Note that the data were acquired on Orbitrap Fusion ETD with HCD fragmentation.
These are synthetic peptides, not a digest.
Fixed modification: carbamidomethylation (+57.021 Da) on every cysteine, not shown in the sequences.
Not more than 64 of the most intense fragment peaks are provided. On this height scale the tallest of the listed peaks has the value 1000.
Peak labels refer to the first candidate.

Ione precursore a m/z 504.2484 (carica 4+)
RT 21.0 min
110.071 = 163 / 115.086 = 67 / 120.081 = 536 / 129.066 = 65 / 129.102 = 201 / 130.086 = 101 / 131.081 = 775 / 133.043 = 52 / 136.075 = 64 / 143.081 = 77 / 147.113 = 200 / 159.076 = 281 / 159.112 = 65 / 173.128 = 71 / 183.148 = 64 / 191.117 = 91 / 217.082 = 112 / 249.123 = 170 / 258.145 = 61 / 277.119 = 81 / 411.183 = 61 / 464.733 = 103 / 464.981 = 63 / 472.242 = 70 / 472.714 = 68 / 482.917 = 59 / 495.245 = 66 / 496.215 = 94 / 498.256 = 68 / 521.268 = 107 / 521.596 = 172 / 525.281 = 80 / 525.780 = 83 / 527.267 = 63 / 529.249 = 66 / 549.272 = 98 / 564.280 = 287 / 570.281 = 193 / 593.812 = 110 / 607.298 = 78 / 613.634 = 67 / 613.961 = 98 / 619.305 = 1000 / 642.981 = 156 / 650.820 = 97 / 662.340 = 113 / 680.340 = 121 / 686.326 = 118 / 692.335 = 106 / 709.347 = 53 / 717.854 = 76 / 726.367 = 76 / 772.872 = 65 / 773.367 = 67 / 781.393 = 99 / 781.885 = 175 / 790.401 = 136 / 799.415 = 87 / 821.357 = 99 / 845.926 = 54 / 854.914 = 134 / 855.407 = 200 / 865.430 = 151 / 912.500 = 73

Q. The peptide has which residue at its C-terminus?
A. K (lysine).

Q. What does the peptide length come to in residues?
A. A total of 16 residues.

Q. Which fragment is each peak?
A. {"110.071": "immonium H", "120.081": "immonium F", "129.102": "y1-H2O", "130.086": "y1-NH3", "131.081": "a2", "133.043": "immonium C(cam)", "147.113": "y1", "159.076": "b2", "249.123": "int(FE-CO)", "258.145": "y2-H2O", "277.119": "int(FE)", "411.183": "int(LHC)", "464.733": "y14^4+", "464.981": "y14^4+ M+1", "525.281": "y8^2+", "525.780": "y8^2+ M+1", "527.267": "y12^3+", "549.272": "y4", "570.281": "y13^3+", "593.812": "y9^2+", "619.305": "y14^3+", "642.981": "y15^3+", "662.340": "y10^2+", "686.326": "y5", "717.854": "y11-NH3^2+", "726.367": "y11^2+", "781.393": "y6-H2O", "781.885": "y12-NH3^2+", "790.401": "y12^2+", "799.415": "y6", "845.926": "y13-H2O^2+", "854.914": "y13^2+", "855.407": "y13^2+ M+1", "912.500": "y7"}

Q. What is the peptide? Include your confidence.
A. SAFEQQHHHLLHCLEK
Probability: 99%
Not ruled out: none